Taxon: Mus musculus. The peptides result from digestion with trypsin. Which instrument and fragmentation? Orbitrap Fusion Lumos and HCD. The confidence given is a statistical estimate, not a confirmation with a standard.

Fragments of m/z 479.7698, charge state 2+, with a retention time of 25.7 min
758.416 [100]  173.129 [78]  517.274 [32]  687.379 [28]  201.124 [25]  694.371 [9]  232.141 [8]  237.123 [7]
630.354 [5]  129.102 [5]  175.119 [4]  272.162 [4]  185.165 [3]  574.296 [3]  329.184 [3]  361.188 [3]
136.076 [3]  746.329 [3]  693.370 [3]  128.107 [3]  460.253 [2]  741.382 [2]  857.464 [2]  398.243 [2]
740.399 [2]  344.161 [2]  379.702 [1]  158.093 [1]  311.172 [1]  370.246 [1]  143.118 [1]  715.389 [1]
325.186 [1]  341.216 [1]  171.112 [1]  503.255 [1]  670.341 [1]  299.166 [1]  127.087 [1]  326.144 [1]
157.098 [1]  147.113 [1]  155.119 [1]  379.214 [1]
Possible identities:
1. TVAGIGVEGR	confident
Modifications: none
Molecular formula: C40H71N13O14
Calculated monoisotopic mass: 957.5243 Da
Precursor mass error: +0.7 ppm
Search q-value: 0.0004
Species: Mus musculus
Residues the ladder does not order: T1-V2
Fragment ions:
GV-28 internal 129.102
VA-28 internal 143.118
GV internal 157.098
y(1)-17 158.093
VA internal 171.112
a(2) 173.129
y(1) 175.119
b(2) 201.124
y(2) 232.141
b(3) 272.162
b(4)-18 311.172
b(4) 329.184
y(3)-17 344.161
y(3) 361.188
y(4) 460.253
y(5) 517.274
y(6) 630.354
y(7) 687.379
y(8)-18 740.399
y(8) 758.416